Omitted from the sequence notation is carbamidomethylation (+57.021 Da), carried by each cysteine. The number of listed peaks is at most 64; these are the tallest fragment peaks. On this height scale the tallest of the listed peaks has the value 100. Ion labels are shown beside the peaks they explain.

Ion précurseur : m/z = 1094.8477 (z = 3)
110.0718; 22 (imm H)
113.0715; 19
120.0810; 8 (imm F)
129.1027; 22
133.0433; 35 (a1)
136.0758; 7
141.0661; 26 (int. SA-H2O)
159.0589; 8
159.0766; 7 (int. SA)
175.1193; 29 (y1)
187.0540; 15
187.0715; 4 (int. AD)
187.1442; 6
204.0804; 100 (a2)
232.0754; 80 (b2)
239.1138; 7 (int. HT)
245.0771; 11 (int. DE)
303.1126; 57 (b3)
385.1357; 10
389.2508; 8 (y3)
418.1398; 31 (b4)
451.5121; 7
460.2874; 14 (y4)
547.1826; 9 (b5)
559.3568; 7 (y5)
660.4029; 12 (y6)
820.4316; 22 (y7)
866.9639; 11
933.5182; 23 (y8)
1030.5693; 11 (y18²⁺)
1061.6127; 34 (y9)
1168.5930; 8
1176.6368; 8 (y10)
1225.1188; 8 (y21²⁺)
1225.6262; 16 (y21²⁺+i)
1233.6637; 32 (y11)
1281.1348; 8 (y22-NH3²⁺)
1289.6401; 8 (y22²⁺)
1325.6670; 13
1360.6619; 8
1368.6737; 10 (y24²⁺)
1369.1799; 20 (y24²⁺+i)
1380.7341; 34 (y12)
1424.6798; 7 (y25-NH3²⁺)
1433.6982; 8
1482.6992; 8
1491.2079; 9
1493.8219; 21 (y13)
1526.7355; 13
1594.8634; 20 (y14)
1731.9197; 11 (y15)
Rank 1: CAADESAENCDKSLHTLFGDKLCTVATLR
Estimated confidence: 99%
Not ruled out: none
Chemical formula: C135H220N40O49S3; Calculated monoisotopic mass: 3281.5115 Da; Precursor error: +3.0 ppm; Explained intensity: 81%; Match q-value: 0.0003; Protein: Albumin (ALB, P35747); Protein positions: 77-105; Organism: Equus caballus; Residues whose order the peaks leave open: C1-A2, S6-A7, N9-D11, K12-L14, T27-L28

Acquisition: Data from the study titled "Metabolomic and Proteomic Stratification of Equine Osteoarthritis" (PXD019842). Species sampled: Equus caballus. Sample conditions: material: synovial fluid; extract: native (no depletion). Proteins were subjected to digestion with trypsin. Acquired on Q Exactive.